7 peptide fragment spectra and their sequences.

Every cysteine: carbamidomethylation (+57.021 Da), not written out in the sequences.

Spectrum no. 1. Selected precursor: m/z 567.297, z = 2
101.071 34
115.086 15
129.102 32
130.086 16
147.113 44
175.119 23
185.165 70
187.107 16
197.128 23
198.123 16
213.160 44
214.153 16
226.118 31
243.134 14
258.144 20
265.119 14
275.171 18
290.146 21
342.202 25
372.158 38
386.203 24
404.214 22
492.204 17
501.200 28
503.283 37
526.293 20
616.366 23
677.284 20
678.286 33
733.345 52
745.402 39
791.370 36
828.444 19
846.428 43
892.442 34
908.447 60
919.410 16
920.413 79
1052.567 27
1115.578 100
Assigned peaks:
  147.11 y1
  275.17 y2
  404.21 y3
  503.28 y4
  616.37 y5
  745.40 y6
  892.44 y7
  129.10 y1-H2O
  130.09 y1-NH3
  258.14 y2-NH3
  386.20 y3-H2O
  828.44 y7-CH4SO
  372.16 b3-NH3
  501.20 b4-NH3
  101.07 a1
  214.15 a2
  342.20 internal-ELV
Plausible peptides: {"QLM[+15.9949]ELVEQK": "secure, 99%"}
Modifications: oxidation on M3 | Matched intensity: 37% | Order not shown by the fragments: Q1-L2

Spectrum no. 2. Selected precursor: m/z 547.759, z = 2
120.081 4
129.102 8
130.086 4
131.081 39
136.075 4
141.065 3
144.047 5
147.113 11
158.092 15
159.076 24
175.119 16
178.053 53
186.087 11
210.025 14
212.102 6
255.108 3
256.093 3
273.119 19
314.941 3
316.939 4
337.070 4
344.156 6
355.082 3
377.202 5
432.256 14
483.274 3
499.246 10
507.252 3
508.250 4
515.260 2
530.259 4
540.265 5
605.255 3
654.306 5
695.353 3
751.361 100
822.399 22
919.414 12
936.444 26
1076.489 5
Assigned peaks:
  147.11 y1
  377.20 y3
  540.27 y4
  654.31 y5
  751.36 y6
  822.40 y7
  936.44 y8
  159.08 b2
  273.12 b3
  344.16 b4
  129.10 y1-H2O
  130.09 y1-NH3
  919.41 y8-NH3
  141.07 b2-H2O
  255.11 b3-H2O
  256.09 b3-NH3
  131.08 a2
  158.09 internal-AN-CO
  186.09 internal-AN
  212.10 internal-PN
  605.26 internal-PNYTE
  136.08 imm Y
Plausible peptides: {"SANAPNYTEK": "secure, 99%"}
Modifications: none | Matched intensity: 68% | Order not shown by the fragments: S1-A2, T8-E9

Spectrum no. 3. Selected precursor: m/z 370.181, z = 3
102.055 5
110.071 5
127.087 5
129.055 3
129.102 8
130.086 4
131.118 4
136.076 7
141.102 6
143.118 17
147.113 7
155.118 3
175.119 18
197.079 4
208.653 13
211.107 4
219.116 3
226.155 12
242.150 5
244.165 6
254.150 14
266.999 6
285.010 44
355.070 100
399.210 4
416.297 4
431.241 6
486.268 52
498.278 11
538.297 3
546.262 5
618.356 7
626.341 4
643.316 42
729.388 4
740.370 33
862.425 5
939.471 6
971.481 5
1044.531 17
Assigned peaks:
  147.11 y1
  416.30 y3
  208.65 y3²⁺
  618.36 y5
  862.43 y7
  129.10 y1-H2O
  130.09 y1-NH3
  729.39 y6-H2O
  219.12 a2
  102.06 imm E
Plausible peptides: {"M[+15.9949]VDESDLRK": "probable, 90%"}
Modifications: oxidation on M1 | Matched intensity: 12% | Order not shown by the fragments: M1-V2, D3-E4, S5-D6, L7-R8

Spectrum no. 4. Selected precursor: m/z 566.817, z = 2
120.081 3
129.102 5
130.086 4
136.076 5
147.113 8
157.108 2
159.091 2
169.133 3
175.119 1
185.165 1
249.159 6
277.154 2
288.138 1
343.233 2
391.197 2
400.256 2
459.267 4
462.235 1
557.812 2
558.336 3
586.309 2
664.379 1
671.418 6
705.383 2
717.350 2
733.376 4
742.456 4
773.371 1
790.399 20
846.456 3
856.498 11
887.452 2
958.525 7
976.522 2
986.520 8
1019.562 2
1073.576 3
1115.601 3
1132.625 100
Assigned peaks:
  147.11 y1
  343.23 y3
  400.26 y4
  976.52 y9
  586.31 b5
  733.38 b6
  790.40 b7
  887.45 b8
  986.52 b9
  129.10 y1-H2O
  130.09 y1-NH3
  773.37 b7-NH3
  705.38 a6
  958.53 a9
  557.81 prec-H2O²⁺
  1132.63 prec
  120.08 imm F
Plausible peptides: {"RPFGQFGPVK": "secure, 99%"}
Modifications: none | Matched intensity: 71% | Order not shown by the fragments: P2-Q5

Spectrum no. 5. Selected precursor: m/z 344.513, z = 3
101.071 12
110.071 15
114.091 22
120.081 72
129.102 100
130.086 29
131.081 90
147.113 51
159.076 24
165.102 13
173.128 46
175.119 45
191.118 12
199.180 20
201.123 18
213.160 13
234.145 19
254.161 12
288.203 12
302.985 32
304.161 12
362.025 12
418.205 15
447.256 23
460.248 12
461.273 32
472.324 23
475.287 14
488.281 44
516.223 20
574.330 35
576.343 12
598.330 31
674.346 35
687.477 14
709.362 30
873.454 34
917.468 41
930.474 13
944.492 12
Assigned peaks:
  147.11 y1
  234.15 y2
  461.27 y4
  598.33 y5
  873.45 y7
  944.49 y8
  159.08 b2
  129.10 y1-H2O
  130.09 y1-NH3
  709.36 y6-NH3
  131.08 a2
  101.07 imm Q
  110.07 imm H
  120.08 imm F
Plausible peptides: {"SAFQHNISK": "secure, 99%"}
Modifications: none | Matched intensity: 49% | Order not shown by the fragments: F3-Q4, N6-I7

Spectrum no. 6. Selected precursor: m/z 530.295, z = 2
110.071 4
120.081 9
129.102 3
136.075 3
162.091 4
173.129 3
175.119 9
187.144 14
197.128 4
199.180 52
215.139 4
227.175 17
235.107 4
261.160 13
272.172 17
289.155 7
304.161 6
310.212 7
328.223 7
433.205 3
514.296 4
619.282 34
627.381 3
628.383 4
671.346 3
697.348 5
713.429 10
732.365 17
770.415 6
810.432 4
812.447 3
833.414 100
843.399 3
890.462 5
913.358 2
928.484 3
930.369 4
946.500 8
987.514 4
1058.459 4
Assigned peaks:
  175.12 y1
  304.16 y2
  433.21 y3
  619.28 y4
  732.37 y5
  833.41 y6
  946.50 y7
  227.18 b2
  328.22 b3
  627.38 b5
  928.48 y7-H2O
  310.21 b3-H2O
  199.18 a2
  187.14 internal-IT-CO
  197.13 internal-IT-H2O
  215.14 internal-IT
Plausible peptides: {"LITIWEER": "secure, 99%"}
Modifications: none | Matched intensity: 69% | Order not shown by the fragments: none

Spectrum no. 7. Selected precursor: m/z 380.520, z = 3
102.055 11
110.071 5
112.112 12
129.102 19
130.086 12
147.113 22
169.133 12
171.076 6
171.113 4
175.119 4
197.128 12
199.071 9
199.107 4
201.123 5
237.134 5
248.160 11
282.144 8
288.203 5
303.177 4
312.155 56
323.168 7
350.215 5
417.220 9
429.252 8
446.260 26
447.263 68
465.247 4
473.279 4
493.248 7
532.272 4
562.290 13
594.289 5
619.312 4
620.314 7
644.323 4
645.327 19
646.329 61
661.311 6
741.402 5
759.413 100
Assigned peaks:
  175.12 y1
  303.18 y2
  417.22 y3
  237.13 b2
  350.22 b3
  465.25 b4
  594.29 b5
  102.06 imm E
  110.07 imm H
Plausible peptides: {"VHLDEENQR": "probable, 90%"}
Modifications: none | Matched intensity: 9% | Order not shown by the fragments: V1-H2

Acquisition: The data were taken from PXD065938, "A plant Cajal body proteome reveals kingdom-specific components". organism=Nicotiana benthamiana. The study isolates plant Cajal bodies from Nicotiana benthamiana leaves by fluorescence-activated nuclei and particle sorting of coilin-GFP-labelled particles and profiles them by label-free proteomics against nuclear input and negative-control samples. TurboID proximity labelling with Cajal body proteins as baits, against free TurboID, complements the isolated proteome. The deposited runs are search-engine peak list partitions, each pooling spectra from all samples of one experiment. Protease for the digest: trypsin. Multiply charged fragments may be listed at their singly charged m/z, since the data were charge-deconvoluted.